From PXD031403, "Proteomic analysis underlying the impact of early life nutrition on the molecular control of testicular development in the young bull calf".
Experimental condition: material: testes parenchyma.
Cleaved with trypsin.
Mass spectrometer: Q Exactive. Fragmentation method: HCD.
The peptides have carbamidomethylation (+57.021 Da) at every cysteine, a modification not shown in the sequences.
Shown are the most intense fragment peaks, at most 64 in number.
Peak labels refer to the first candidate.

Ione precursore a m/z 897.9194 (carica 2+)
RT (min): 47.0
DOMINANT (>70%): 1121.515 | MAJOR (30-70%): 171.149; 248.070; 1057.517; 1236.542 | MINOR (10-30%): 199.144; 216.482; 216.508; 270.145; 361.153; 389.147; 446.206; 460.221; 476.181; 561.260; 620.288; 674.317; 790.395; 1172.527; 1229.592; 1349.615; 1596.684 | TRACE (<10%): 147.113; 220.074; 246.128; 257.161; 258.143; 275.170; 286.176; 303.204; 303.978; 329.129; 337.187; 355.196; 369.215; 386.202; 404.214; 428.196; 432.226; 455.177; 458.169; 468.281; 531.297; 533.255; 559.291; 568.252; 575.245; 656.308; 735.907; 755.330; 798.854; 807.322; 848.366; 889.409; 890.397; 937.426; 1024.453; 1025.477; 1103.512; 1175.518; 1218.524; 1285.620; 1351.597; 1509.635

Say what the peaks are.
147.113 y1, 171.149 a2, 199.144 b2, 220.074 internal-SC-CO, 248.070 internal-SC, 257.161 y2-H2O, 258.143 y2-NH3, 275.170 y2, 286.176 b3, 361.153 internal-SCI, 386.202 y3-H2O, 389.147 internal-CID, 404.214 y3, 428.196 b4-H2O, 446.206 b4, 460.221 internal-VSCI, 476.181 internal-SCID, 531.297 a5, 533.255 y4, 559.291 b5, 561.260 y10++, 620.288 y5, 656.308 b6-H2O, 674.317 b6, 755.330 y13++, 790.395 y7, 798.854 y14++, 889.409 p-NH3++, 937.426 y8, 1024.453 y9, 1057.517 y10-CH4SO, 1103.512 y10-H2O, 1121.515 y10, 1218.524 y11-H2O, 1236.542 y11, 1285.620 y12-CH4SO, 1349.615 y12, 1596.684 y14

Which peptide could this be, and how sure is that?
VVSCIDPSM[+15.9949]GLSEEQK
Probability correct: 99%

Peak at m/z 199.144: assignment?
The annotation at m/z 199.144 is b2, which stands for the first 2 residues (VV), charge 1+.

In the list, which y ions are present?
y1, y2, y3, y4, y5, y7, y8, y9, y10, y11, y12, y13 and y14.

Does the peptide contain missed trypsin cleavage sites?
No, none.